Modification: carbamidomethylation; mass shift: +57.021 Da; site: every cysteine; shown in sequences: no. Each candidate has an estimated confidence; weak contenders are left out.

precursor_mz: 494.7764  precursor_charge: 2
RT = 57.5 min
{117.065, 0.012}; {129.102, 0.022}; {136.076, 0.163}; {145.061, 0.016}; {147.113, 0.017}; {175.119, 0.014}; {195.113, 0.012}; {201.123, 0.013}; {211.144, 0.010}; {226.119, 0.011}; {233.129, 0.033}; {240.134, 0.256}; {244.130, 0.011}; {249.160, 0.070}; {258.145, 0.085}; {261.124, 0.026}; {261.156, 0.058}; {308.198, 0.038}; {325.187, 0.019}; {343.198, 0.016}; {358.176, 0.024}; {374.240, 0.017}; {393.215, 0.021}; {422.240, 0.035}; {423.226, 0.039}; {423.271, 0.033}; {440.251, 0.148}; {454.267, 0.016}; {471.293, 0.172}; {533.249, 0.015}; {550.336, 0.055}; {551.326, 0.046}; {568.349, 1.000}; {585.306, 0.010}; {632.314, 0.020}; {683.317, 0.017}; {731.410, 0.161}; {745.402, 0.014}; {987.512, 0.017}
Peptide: GSLYPPLNK - confident
Chemical formula: C46H73N11O13; Calculated mass: 987.5389 Da; Matched intensity: 80%; Cleavages seen: 7 of 8; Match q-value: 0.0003; From protein: Malic enzyme (g.35329, A0A1B6FNU9); Position in protein: 324-332; Residues whose order the peaks leave open: G1-S2
Fragment ions:
ion	m/z
y5	568.349
b3-H2O	240.134
y4	471.293
imm(Y)	136.076
y6	731.410
b3	258.145
y2	261.156
internal-PPL	308.198
internal-PPLN	422.240
internal-YP-CO	233.129
internal-YP	261.124
internal-YPP	358.176
y1-H2O	129.102
internal-PLN	325.187
y1	147.113
y3	374.240
b2	145.061
y4-NH3	454.267
internal-SL	201.123
internal-PP	195.113
a2	117.065
y2-NH3	244.130
internal-PL	211.144

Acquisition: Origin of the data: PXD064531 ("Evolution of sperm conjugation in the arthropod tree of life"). The sample: organism: Cuerna striata; material: spermatostyles (pooled from several males); extract: SDS-PAGE gel slice, in-gel tryptic digest; fraction: gel slice 3. The peptides come from proteins digested with trypsin. Tandem mass spectra were obtained on Orbitrap Fusion Lumos.